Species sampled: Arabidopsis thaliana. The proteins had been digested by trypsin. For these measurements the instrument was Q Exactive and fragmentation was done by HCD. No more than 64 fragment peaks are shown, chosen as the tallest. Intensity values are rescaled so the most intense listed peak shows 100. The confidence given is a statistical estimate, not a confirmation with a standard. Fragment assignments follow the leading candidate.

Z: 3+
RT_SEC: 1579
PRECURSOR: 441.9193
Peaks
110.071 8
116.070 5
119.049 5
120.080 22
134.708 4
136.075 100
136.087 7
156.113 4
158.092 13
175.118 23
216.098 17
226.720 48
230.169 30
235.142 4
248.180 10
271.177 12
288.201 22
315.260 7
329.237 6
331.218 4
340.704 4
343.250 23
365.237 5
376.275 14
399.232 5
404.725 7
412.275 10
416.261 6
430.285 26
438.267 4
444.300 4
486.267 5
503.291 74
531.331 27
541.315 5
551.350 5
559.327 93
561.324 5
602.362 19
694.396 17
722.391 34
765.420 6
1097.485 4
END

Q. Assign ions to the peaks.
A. {"175.118": "y1", "288.201": "y2", "416.261": "y3", "503.291": "y4", "602.362": "y5", "765.420": "y6", "343.250": "b1", "430.285": "b2", "559.327": "b3", "722.391": "b4", "158.092": "y1-NH3", "271.177": "y2-NH3", "399.232": "y3-NH3", "486.267": "y4-NH3", "412.275": "b2-H2O", "541.315": "b3-H2O", "315.260": "a1", "531.331": "a3", "694.396": "a4", "216.098": "int(SQ)", "136.075": "imm Y", "230.169": "intact tag"}

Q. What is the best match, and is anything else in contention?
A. (tmt)-ISEYVSQLR (very high, 99%)

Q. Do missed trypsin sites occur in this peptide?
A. No missed sites.

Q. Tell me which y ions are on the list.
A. y1, y2, y3, y4, y5 and y6.